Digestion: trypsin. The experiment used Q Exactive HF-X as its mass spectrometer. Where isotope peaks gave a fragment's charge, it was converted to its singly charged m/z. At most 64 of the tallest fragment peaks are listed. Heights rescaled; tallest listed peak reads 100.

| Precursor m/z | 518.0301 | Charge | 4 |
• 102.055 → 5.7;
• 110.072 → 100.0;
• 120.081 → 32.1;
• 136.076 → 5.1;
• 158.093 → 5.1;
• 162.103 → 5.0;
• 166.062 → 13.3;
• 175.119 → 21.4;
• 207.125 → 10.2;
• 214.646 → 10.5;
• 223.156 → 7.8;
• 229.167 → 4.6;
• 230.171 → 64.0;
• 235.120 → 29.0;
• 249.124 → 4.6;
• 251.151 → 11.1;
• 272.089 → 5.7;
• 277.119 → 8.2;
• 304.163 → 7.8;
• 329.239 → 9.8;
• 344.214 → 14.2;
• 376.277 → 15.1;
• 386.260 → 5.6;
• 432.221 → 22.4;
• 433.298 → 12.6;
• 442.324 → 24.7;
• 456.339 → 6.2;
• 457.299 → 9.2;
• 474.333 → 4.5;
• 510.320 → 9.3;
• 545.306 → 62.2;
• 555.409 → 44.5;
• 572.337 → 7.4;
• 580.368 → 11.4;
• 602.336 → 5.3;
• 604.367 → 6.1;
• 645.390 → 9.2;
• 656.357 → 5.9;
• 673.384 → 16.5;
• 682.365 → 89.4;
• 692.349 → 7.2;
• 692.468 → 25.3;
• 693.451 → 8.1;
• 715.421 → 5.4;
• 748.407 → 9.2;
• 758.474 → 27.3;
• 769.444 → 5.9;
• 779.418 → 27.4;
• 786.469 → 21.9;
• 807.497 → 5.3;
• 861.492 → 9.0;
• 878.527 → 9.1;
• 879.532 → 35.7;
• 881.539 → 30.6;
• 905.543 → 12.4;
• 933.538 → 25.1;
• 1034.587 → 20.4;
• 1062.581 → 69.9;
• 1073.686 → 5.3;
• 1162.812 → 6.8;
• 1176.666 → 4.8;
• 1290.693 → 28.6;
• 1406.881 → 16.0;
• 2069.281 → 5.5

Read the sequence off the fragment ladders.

The neutral mass is 2068.091 Da for the 4+ precursor at m/z 518.0301.

From a start of water plus a proton (19.018), the y ions read from the C-terminal end:
y1 175.119: +156.101 = R
y2 304.163: +129.044 = E
y3 432.221: +128.058 = Q
y4 545.306: +113.085 = L/I
y5 682.365: +137.059 = H
y6 779.418: +97.053 = P
Delta (MH+ - last y): 1289.68 = a gap (residues unknown)

The b series is read from the N-terminus and starts from a proton (1.007):
b 572.337: +571.330 = a gap, perhaps R + W, after taking off the terminal +229.16
b 673.384: +101.047 = T
b 786.469: +113.085 = L/I
b 933.538: +147.069 = F
b 1062.581: +129.043 = E
b 1290.693: +228.112 = a gap, perhaps D + L/I, or E + V, or M + P

From these steps alone: (571.330 Da)TLFE(228.112 Da)PHLQER. Read L as L or I.

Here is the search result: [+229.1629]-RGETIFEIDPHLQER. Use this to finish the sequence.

[+229.1629]-RGE accounts for the 571.330 gap (calc. 571.328).
ID accounts for the 228.112 gap (calc. 228.111).
The peptide's calculated mass is 2068.090 Da.

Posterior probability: 0.99
Peak labels: 175.119 is y1+, 304.163 is y2+, 432.221 is y3+, 545.306 is y4+, 682.365 is y5+, 779.418 is y6+, 572.337 is b3+, 673.384 is b4+, 786.469 is b5+, 933.538 is b6+, 1062.581 is b7+, 1290.693 is b9+, 158.093 is y1-NH3+, 656.357 is b4-NH3+, 769.444 is b5-NH3+, 645.390 is a4+, 758.474 is a5+, 905.543 is a6+, 1034.587 is a7+, 207.125 is internal PH-CO, 223.156 is internal HL-CO, 235.120 is internal PH, 249.124 is internal FE-CO, 251.151 is internal HL, 277.119 is internal FE, 102.055 is immonium E, 110.072 is immonium H, 120.081 is immonium F, 230.171 is tag ion